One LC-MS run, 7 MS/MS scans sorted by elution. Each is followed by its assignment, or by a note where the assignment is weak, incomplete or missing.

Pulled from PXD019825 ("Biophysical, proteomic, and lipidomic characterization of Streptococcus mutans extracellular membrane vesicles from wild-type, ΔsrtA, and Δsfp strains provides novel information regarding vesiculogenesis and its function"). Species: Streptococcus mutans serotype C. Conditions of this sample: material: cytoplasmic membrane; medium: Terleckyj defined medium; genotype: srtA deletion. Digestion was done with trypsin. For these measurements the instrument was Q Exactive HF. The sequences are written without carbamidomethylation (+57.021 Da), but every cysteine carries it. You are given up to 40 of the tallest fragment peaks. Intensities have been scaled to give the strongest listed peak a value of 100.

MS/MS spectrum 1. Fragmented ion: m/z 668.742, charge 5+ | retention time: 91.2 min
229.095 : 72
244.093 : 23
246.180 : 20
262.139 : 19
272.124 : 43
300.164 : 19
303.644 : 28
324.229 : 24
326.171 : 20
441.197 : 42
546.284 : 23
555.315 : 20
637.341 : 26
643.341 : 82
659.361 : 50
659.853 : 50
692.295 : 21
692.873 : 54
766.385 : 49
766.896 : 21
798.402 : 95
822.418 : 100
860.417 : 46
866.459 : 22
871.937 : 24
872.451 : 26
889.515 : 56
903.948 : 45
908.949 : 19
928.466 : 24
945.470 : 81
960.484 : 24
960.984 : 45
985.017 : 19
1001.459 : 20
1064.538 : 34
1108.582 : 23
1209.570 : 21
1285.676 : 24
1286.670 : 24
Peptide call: KTPEVDQFYTPLLSSTM[+15.9949]VSDELERPNVVK as its M+1 isotope
Confidence in the match: probable
Other candidates: n/a
Explained intensity: 53%
Residues the ladder does not order: K1-V5, D6-Q7, Y9-T10, P11-L12, S15-T16, S19-R24, P25-V27, V28-K29
Interpreted peaks: y2 246.180 | y11 1285.676 | y11^2+ 643.341 | y12^2+ 692.873 | y13^2+ 766.385 | y15^2+ 860.417 | y16^2+ 903.948 | y17^2+ 960.484 | b5 555.315 | b7 798.402 | b8 945.470 | b10 1209.570 | b13^2+ 766.896 | b24^3+ 928.466 | internal DQ 244.093 | internal PLL 324.229 | internal PEV 326.171 | internal PEVD 441.197 | y17^2+ 13C 960.984 | y11 13C 1286.670

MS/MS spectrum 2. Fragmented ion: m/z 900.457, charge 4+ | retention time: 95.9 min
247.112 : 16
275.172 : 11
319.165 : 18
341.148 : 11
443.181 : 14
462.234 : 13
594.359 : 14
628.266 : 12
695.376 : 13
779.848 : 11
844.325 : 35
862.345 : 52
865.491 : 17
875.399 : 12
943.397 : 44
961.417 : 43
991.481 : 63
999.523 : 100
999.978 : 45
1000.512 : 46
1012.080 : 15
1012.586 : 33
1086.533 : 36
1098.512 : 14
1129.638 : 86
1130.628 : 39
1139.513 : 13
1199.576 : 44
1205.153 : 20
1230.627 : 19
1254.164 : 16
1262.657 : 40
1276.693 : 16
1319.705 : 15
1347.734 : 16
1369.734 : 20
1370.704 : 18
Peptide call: QTTEADTDVIDDSNAAN[+0.9840]LQILEKLPNVKEIDGK
Confidence in the match: outside chance
Other candidates: QTTEADTDVIDDSNAANLQILEKLPN[+0.9840]VKEIDGK - outside chance; QTTEADTDVIDDSNAANLQ[+0.9840]ILEKLPNVKEIDGK - outside chance; QTTEADTDVIDDSNAANLQILEKLPNVKEIDGK as its M+1 isotope - outside chance
Interpreted peaks, assuming the first: y3 319.165 | y18^2+ 1012.080 | y24^2+ 1319.705 | b8 862.345 | b9 961.417 | y23-H2O^2+ 1254.164 | b4-NH3 443.181 | b6-H2O 628.266 | b9-H2O 943.397 | y18^2+ 13C 1012.586

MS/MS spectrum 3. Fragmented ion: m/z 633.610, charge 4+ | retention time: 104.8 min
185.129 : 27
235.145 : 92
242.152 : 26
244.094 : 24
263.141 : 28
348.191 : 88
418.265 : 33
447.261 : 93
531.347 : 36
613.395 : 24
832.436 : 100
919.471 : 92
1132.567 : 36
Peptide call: ALYVLQDAGLIKLNVSGDELATVK as its M+1 isotope
Confidence in the match: probable
Other candidates: n/a
Explained intensity: 97%
Residues the ladder does not order: A1-L2, L5-L13, N14-V15, G17-E19, A21-K24
Interpreted peaks: y4 418.265 | y5 531.347 | y8 832.436 | y9 919.471 | y11 1132.567 | b2 185.129 | b3 348.191 | b4 447.261 | internal YV-CO 235.145 | internal LQ 242.152 | internal QD 244.094 | internal YV 263.141

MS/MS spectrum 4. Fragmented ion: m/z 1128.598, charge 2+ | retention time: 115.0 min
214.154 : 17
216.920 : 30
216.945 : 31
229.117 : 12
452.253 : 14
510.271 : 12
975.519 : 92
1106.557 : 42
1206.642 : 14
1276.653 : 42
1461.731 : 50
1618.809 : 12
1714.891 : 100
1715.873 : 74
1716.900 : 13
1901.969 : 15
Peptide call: QILDAPGVNAAVMPGSEFLLGR as its M+1 isotope
Confidence in the match: uncertain
Other candidates: n/a
Interpreted peaks: y9 975.519 | y10 1106.557 | y12 1276.653 | y14 1461.731 | y17 1714.891 | b4-H2O 452.253 | a2 214.154 | internal LD 229.117

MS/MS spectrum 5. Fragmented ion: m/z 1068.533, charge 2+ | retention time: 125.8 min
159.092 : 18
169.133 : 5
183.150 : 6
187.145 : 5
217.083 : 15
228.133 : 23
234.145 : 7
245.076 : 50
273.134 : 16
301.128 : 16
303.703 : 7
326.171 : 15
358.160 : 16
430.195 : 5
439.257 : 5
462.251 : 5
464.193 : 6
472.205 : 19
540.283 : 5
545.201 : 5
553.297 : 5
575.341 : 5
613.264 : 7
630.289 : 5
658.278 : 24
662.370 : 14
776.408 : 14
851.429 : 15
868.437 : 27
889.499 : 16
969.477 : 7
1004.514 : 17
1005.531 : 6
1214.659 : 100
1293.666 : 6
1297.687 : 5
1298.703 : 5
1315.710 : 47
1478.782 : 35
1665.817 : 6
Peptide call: not identified

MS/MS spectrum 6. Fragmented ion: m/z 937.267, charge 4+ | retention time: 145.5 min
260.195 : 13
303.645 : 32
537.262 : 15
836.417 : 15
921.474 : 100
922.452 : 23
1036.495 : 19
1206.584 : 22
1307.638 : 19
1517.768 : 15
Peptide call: QKVIVIGALIPNPDIWILDEPLTGLDPQASYDLK as its M+1 isotope
Confidence in the match: uncertain
Other candidates: n/a
Interpreted peaks: y2 260.195 | y8 921.474 | y9 1036.495 | y11 1206.584 | y12 1307.638 | y14 1517.768 | internal PNPDI 537.262

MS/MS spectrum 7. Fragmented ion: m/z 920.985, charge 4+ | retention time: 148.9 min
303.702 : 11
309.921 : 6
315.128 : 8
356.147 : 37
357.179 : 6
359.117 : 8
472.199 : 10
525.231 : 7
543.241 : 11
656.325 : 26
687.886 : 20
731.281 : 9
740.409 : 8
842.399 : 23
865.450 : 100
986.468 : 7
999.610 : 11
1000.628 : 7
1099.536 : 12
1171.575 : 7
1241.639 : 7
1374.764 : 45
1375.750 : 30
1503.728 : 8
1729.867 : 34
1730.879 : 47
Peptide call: N[+0.9840]AGDIALWSGIAAGADQIIIPEEPYDIKEVVANVK
Confidence in the match: probable
Other candidates: n/a
Explained intensity: 76%
Residues the ladder does not order: N1-D4, S9-G10, G14-I20, P21-E23, P24-D26, I27-K35
Interpreted peaks: y9 999.610 | y12 1374.764 | y12^2+ 687.886 | y15 1729.867 | y15^2+ 865.450 | b4 359.117 | b5 472.199 | b6 543.241 | b7 656.325 | b8 842.399 | b10 986.468 | b11 1099.536 | b13 1241.639 | b6-H2O 525.231 | internal ADQ 315.128 | internal PEEPYD 731.281 | y15 13C 1730.879